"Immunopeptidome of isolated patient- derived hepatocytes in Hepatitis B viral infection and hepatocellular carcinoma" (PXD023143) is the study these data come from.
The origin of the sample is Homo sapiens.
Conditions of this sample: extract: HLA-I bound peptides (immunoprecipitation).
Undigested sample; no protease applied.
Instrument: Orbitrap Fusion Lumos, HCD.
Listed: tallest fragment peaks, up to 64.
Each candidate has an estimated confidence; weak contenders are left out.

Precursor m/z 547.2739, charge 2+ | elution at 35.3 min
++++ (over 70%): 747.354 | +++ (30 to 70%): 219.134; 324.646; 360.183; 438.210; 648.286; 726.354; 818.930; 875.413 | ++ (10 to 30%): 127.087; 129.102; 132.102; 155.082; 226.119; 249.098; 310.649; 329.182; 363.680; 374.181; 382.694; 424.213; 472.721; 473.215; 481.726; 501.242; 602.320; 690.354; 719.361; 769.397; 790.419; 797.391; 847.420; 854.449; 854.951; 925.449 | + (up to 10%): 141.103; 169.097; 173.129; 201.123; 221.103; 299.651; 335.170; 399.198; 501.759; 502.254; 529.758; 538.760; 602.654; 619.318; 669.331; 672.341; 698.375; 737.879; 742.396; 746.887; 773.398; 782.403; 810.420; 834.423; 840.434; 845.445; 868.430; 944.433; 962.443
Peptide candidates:
1. (pyro)-QHNREVQSL, probability 0.99
PTMs: cyclisation to pyroglutamate on the N-terminus
Molecular formula: C45H72N16O16
Backbone bonds with an ion: 5 of 8
Protein match: GRIP and coiled-coil domain-containing protein 2 (GCC2, Q8IWJ2)
Organism: Homo sapiens
Residues whose order the peaks leave open: Q1-H2, N3-E5
Identified fragments: [(132.102, "y1"), (201.123, "y2-H2O"), (219.134, "y2"), (221.103, "a2"), (249.098, "b2"), (324.646, "b5++"), (329.182, "y3-H2O"), (374.181, "b6++"), (438.210, "b7++"), (472.721, "b8-H2O++"), (473.215, "b8-NH3++"), (481.726, "b8++"), (538.760, "precursor-NH3++"), (648.286, "b5"), (719.361, "a6"), (747.354, "b6"), (845.445, "y7"), (847.420, "a7"), (875.413, "b7"), (944.433, "b8-H2O"), (962.443, "b8")]